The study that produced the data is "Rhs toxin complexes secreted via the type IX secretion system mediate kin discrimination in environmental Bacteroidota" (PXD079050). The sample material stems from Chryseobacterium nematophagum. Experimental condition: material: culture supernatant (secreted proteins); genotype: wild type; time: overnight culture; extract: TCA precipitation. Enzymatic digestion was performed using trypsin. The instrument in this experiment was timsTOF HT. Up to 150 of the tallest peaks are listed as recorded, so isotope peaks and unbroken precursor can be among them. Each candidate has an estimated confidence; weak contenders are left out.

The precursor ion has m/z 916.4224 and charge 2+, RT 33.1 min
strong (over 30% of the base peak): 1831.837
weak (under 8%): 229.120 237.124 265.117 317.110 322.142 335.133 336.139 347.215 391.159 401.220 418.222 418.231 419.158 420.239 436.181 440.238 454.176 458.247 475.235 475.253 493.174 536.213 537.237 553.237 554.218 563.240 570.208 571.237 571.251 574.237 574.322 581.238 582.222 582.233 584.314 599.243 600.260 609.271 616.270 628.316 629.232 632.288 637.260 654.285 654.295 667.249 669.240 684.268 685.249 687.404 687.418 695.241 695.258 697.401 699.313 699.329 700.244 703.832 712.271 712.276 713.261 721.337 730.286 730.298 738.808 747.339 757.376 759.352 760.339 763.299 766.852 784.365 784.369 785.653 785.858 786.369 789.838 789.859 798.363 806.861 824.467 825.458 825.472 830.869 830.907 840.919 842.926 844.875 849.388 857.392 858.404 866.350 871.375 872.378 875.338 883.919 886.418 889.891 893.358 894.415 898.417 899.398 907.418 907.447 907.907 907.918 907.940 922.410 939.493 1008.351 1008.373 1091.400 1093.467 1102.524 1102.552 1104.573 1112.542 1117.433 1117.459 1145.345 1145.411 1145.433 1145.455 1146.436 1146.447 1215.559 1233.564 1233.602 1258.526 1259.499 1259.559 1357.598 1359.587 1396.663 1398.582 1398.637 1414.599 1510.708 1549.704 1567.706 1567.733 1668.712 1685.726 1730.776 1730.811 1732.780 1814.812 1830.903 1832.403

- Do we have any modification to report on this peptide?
  Modifications to report: none.

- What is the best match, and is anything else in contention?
  1) TYGNYMYDHIVGPSSK, probability 0.99

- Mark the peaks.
  y4+ (418.231), y5+ (475.253), y6+ (574.322), y7+ (687.404), y8+ (824.467), y9+ (939.493), y10+ (1102.552), y11+ (1233.602), y12+ (1396.663), y13+ (1510.708), y14+ (1567.733), y14++ (784.365), y15+ (1730.776), b2+ (265.117), b3+ (322.142), b4+ (436.181), b5+ (599.243), b6+ (730.286), b7+ (893.358), b8+ (1008.373), b9+ (1145.433), b10+ (1258.526), b11+ (1357.598), b12+ (1414.599), b15+ (1685.726), y14-H2O+ (1549.704), y15-NH3++ (857.392), b4-NH3+ (419.158), b5-H2O+ (581.238), b5-NH3+ (582.222), b6-H2O+ (712.276), b6-NH3+ (713.261), b7-H2O+ (875.338), b13-H2O++ (747.339), b15-NH3+ (1668.712), a2+ (237.124), a5+ (571.251), parent-H2O++ (907.418), parent-NH3++ (907.907), parent+ (1831.837), y8+ iso1 (825.472), b9+ iso1 (1146.436)

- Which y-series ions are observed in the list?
  y4, y5, y6, y7, y8, y9, y10, y11, y12, y13, y14 and y15.

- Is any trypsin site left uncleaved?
  It has none.

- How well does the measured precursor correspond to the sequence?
  The deviation from the calculated m/z of 916.4196 is +3.0 ppm.